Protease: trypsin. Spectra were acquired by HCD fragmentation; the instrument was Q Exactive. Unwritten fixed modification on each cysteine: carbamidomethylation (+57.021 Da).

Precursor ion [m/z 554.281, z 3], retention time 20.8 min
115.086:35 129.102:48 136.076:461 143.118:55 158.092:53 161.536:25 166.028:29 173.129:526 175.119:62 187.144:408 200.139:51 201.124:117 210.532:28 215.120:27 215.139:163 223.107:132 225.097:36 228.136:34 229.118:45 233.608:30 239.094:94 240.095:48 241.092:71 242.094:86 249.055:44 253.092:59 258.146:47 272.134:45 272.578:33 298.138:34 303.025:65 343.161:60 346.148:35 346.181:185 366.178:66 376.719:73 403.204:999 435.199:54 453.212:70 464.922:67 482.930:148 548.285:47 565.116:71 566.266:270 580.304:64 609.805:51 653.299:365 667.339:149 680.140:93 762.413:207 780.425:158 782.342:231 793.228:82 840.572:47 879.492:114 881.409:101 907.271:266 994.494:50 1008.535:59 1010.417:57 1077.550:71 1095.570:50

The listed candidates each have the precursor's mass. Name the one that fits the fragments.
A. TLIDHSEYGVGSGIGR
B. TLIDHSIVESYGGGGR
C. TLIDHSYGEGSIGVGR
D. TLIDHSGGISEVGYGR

Answer: B

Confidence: almost certain, 99%
Marked peaks:
| m/z | ion |
|---|---|
| 136.076 | Imm-Y |
| 158.092 | y1-NH3 |
| 173.129 | int(SI-CO) |
| 175.119 | y1 |
| 187.144 | a2 |
| 201.124 | int(SI) |
| 215.139 | b2 |
| 225.097 | int(HS) |
| 229.118 | int(ID) |
| 253.092 | int(DH) |
| 272.134 | y3-NH3 |
| 346.181 | y4 |
| 366.178 | int(IDH) |
| 403.204 | y5 |
| 453.212 | int(IDHS) |
| 548.285 | b10²⁺ |
| 566.266 | y6 |
| 580.304 | b5 |
| 653.299 | y7 |
| 667.339 | b6 |
| 762.413 | b7-H2O |
| 780.425 | b7 |
| 782.342 | y8 |
| 879.492 | b8 |
| 881.409 | y9 |
| 994.494 | y10 |
| 1008.535 | b9 |
| 1077.550 | b10-H2O |
| 1095.570 | b10 |